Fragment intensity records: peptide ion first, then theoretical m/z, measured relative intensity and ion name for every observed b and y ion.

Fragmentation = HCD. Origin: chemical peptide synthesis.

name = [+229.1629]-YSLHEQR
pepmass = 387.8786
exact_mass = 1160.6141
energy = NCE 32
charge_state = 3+
175.1190 29 (y1)
285.1432 71 (y4 2+)
303.1775 53 (y2)
341.6852 6 (y5 2+)
365.7079 13 (b4 2+)
430.2292 4 (b5 2+)
432.2201 100 (y3)
480.2656 51 (b2)
569.2791 46 (y4)
593.3496 14 (b3)
682.3631 7 (y5)

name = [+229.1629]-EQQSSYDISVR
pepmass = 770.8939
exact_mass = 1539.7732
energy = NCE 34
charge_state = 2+
175.1190 100 (y1)
359.2128 50 (b1)
361.2194 17 (y3)
474.3035 33 (y4)
1067.4843 67 (b7)
1180.5684 17 (b8)
1182.5750 50 (y10)
1267.6003 17 (b9)

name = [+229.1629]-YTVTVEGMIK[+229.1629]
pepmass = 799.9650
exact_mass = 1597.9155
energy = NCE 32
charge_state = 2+
376.2757 100 (y1)
393.2336 48 (b1)
489.3598 26 (y2)
494.2812 40 (b2)
593.3496 36 (b3)
603.8519 8 (y9 2+)
620.4003 9 (y3)
677.4218 45 (y4)
694.3973 30 (b4)
793.4657 26 (b5)
806.4644 40 (y5)
905.5328 21 (y6)
922.5083 29 (b6)
979.5298 20 (b7)
1006.5804 42 (y7)
1105.6488 21 (y8)
1110.5703 30 (b8)
1206.6965 29 (y9)
1223.6543 29 (b9)

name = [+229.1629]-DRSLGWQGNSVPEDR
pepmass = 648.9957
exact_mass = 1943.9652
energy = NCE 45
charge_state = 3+
175.1190 100 (y1)
251.1528 14 (b2 2+)
258.6243 4 (y4 2+)
290.1459 46 (y2)
294.6688 6 (b3 2+)
345.1971 15 (b1)
351.2108 2 (b4 2+)
379.7216 10 (b5 2+)
419.1885 6 (y3)
472.7612 8 (b6 2+)
501.2982 5 (b2)
516.2413 50 (y4)
536.7905 14 (b7 2+)
565.3012 15 (b8 2+)
588.3303 2 (b3)
615.3097 8 (y5)
622.3227 27 (b9 2+)
665.8387 6 (b10 2+)
701.4144 4 (b4)
702.3417 10 (y6)
758.4358 11 (b5)
800.8950 1 (y14 2+)
816.3846 5 (y7)
873.4061 18 (y8)
944.5151 6 (b6)
1001.4647 5 (y9)
1072.5737 2 (b7)
1129.5952 3 (b8)
1187.5439 1 (y10)
1243.6381 2 (b9)
1330.6702 1 (b10)
1357.6495 1 (y12)
1444.6815 1 (y13)

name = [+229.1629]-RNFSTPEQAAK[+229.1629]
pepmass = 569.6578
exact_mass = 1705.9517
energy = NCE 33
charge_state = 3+
193.6393 2 (b1 2+)
224.1601 4 (y2 2+)
250.6608 7 (b2 2+)
323.7079 6 (y4 2+)
324.1950 3 (b3 2+)
367.7110 9 (b4 2+)
376.2757 42 (y1)
386.2713 3 (b1)
418.2348 37 (b5 2+)
436.7556 52 (y6 2+)
447.3128 85 (y2)
466.7612 4 (b6 2+)
487.2794 6 (y7 2+)
518.3500 90 (y3)
530.7955 3 (y8 2+)
531.2825 100 (b7 2+)
595.3118 100 (b8 2+)
630.8303 50 (b9 2+)
646.4086 58 (y4)
666.3489 16 (b10 2+)
734.4147 4 (b4)
835.4623 22 (b5)
872.5039 26 (y6)
973.5516 2 (y7)
1061.5577 10 (b7)
1189.6163 2 (b8)

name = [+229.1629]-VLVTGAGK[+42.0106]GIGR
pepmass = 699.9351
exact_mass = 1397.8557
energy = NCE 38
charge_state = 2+
232.1404 6 (y2)
329.2386 100 (b1)
345.2245 2 (y3)
402.2459 9 (y4)
442.3227 73 (b2)
499.3158 4 (b8 2+)
527.8265 4 (b9 2+)
541.3911 42 (b3)
629.3729 7 (y6)
642.4388 14 (b4)
757.4315 29 (y8)
770.4974 18 (b6)
827.5188 10 (b7)
858.4792 59 (y9)
957.5476 44 (y10)
997.6243 10 (b8)
1054.6458 15 (b9)
1070.6317 70 (y11)
1167.7299 3 (b10)
1224.7513 7 (b11)